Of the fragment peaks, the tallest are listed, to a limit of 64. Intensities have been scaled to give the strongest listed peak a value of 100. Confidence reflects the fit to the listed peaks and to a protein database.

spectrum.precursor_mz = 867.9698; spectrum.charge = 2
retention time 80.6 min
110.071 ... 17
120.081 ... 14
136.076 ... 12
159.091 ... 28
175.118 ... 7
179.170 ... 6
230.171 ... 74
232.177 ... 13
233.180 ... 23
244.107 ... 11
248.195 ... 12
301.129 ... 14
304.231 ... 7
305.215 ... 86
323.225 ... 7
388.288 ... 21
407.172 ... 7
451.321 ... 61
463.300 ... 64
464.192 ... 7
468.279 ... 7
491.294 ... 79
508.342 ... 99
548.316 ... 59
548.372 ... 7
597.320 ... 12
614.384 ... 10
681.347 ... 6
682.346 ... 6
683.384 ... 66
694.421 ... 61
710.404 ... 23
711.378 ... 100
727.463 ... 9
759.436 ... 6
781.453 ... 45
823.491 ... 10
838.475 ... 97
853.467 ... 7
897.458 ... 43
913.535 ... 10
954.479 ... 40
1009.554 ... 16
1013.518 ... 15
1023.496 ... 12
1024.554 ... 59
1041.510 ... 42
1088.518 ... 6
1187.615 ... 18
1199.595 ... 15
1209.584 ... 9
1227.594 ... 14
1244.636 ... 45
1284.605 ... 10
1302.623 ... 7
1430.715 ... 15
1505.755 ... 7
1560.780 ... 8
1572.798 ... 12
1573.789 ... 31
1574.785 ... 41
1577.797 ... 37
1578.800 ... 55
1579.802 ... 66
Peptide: [+304.2071]-WGYWGSWGK[+304.2071], 0.99
Modifications: a TMTpro tag on the N-terminus and a TMTpro tag on K9
Formula: C73[13C]14H117N15[15N]4O18
Calculated mass: 1733.9175 Da
Bond coverage: 8 of 8
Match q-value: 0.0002
Source protein: Protein FAM114A2 (FAM114A2, Q9NRY5)
Location: 82-90
Measured neutral mass: 1733.925 Da
Residues the ladder does not order: none
Assignments:
  451.321 y1+
  508.342 y2+
  694.421 y3+
  781.453 y4+
  838.475 y5+
  1024.554 y6+
  1187.615 y7+
  1244.636 y8+
  491.294 b1+
  548.316 b2+
  711.378 b3+
  897.458 b4+
  954.479 b5+
  1041.510 b6+
  1227.594 b7+
  1284.605 b8+
  1023.496 b6-H2O+
  1209.584 b7-H2O+
  463.300 a1+
  683.384 a3+
  1013.518 a6+
  1199.595 a7+
  244.107 internal-WG
  407.172 internal-GYW
  464.192 internal-GYWG
  136.076 Y immonium
  159.091 W immonium
  305.215 cleaved tag

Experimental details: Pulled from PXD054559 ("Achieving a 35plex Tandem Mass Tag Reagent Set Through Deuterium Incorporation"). The biological source of the sample is Homo sapiens. Sample details: material: cells. The protease used was trypsin. Fragmentation was carried out by HCD.